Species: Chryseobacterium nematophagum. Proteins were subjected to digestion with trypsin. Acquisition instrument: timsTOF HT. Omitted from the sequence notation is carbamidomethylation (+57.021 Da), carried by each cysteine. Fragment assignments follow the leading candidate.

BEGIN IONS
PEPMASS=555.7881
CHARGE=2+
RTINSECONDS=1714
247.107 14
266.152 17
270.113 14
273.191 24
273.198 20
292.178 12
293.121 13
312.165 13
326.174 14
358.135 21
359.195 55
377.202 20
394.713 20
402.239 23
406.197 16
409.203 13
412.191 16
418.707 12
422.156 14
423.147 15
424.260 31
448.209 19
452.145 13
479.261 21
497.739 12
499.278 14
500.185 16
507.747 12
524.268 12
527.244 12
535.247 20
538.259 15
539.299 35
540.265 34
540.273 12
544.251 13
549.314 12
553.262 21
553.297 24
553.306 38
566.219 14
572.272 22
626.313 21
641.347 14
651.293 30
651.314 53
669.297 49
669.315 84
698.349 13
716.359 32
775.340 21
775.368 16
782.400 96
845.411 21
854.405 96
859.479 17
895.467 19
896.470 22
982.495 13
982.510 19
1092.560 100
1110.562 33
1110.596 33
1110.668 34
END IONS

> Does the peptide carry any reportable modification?
Modifications to report: none.

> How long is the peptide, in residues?
The peptide is 9 residues long.

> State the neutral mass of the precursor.
1109.562 Da, calculated as (m/z − 1.00728) × 2.

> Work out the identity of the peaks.
377.202,y3 +ETK
540.265,y4 +Y
669.315,y5 +E
782.400,y6 +I
895.467,y7 +I
982.510,y8 +S
359.195,y3-H2O
651.293,y5-H2O
424.260,b4-H2O
553.297,b5-H2O
716.359,b6-H2O
845.411,b7-H2O
1110.562,precursor
406.197,internal IEY
422.156,internal EYE

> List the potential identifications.
QSIIEYETK (very strong, 99%)